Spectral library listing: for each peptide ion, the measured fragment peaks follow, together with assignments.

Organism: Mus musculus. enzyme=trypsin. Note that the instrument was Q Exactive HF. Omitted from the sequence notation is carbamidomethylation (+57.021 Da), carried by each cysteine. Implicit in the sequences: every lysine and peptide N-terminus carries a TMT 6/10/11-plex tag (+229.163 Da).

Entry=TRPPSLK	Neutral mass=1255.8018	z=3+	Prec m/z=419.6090
110.072/77,112.087/147 "imm(R-NH3)",115.087/81,120.081/96,
167.093/83,175.119/170,176.160/103,186.153/69,
188.160/127,230.170/1000 "intact tag",247.197/102,248.181/96,
284.176/211 "b3-NH3++",294.218/81,331.218/72 "b1",331.255/83,
337.226/92 "y4++",348.245/88,354.256/65,370.735/83,
376.276/619 "y1",385.753/146 "y5++",393.736/64,442.297/127,
445.298/196,450.280/215,470.293/975 "b2-NH3",486.288/68,
489.360/282 "y2",514.329/82,541.336/71,549.851/189,
550.348/258,576.393/316 "y3",673.446/314 "y4",751.432/107 "b5-NH3",
770.499/182 "y5",940.565/141,942.560/196,944.556/71
END
Est. probability: 0.99

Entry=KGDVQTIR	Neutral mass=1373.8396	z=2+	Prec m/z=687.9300
110.072/66,112.087/71 "imm(R-NH3)",158.093/114 "y1-NH3",158.136/84,
159.133/78,173.150/75,175.119/714 "y1",176.160/99,
187.144/83,188.160/88,230.170/870 "intact tag",288.203/102 "y2",
376.276/118,380.242/444,479.808/144,493.806/380 "b5++",
522.314/98,530.333/115,535.325/199 "b6-H2O++",544.330/309 "b6++",
587.428/115 "b1",602.350/93,616.378/1000 "y5",665.915/100,
678.921/68 "precursor-H2O++",679.415/208 "precursor-NH3++",759.478/604 "b3",788.427/121 "y7",
986.605/144 "b5",1043.619/115,1087.651/80 "b6",1145.688/91,
1157.690/67,1173.697/72,1199.698/192,1200.701/216,
1202.707/148,1216.723/451,1217.722/824,1220.730/471
END
Est. probability: 0.99

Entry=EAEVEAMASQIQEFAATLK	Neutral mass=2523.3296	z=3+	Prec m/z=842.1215
101.072/130 "imm(Q)",102.056/98 "imm(E)",104.054/281 "imm(M)",110.072/61,
120.081/272 "imm(F)",136.076/66,175.119/55,183.150/73,
197.129/68,198.077/115,216.098/131 "internal-SQ",227.103/52,
230.171/648 "intact tag",240.098/64 "internal-QE-H2O",242.150/99 "internal-QI",258.109/116 "internal-QE",
343.255/79,359.213/80 "b1",376.276/894 "y1",394.207/174,
429.725/211,473.329/76,475.345/52,489.361/365 "y2",
495.245/64,559.294/297 "b3",590.409/310 "y3",632.385/64,
658.361/281 "b4",661.446/311 "y4",732.484/213 "y5",787.405/578 "b5",
858.443/1000 "b6",879.553/151 "y6",917.515/107,989.484/284 "b7",
1008.597/65 "y7",1060.522/200 "b8",1129.543/73 "b9-H2O",1147.555/84 "b9"
END
Est. probability: 0.99

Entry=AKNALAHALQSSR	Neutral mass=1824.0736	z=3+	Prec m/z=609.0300
110.072/547 "imm(H)",157.133/66,158.093/83 "y1-NH3",175.119/226 "y1",
176.160/66,181.108/69 "internal-AH-CO",188.160/93,209.104/149 "internal-AH",
230.170/1000 "intact tag",248.181/127,273.213/142 "a1",301.244/188,
376.276/118,386.758/197 "b3++",388.914/66,408.279/281,
422.277/236 "b4++",464.821/154,472.324/78,478.819/292 "b5++",
500.340/78,514.337/381 "b6++",562.267/75,568.870/119,
577.836/185,582.866/141 "b7++",590.326/138 "y5",591.343/65,
618.386/84 "b8++",661.363/241 "y6",772.509/73 "b3",798.422/154 "y7",
834.485/126,834.984/165,843.547/71 "b4",869.461/163 "y8",
956.631/76 "b5",982.539/68 "y9",1510.833/73,1512.828/69
END
Est. probability: 0.90

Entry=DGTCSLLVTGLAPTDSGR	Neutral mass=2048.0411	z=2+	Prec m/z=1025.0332
110.072/92,124.087/273,158.093/168 "y1-NH3",175.119/333 "y1",
188.160/95,204.135/97,230.171/871 "intact tag",273.213/132,
319.173/1000 "y3",345.197/299 "b1",365.239/87,376.276/232,
393.234/251,402.220/107 "b2",442.247/133,470.759/155,
475.272/114 "a3",503.267/117 "b3",603.371/101,615.273/121 "y6-NH3",
632.301/202 "y6",635.303/129 "a4",663.298/146 "b4",703.334/107 "y7",
722.335/148 "a5",732.321/104 "b5-H2O",732.414/272,750.330/341 "b5",
788.474/95,815.436/207,835.419/211 "a6",845.404/85 "b6-H2O",
863.414/416 "b6",873.444/123 "y9",914.505/120,974.492/160 "y10",
976.500/401 "b7",1073.561/130 "y11",1075.568/172 "b8",1186.645/100 "y12"
END
Est. probability: 0.99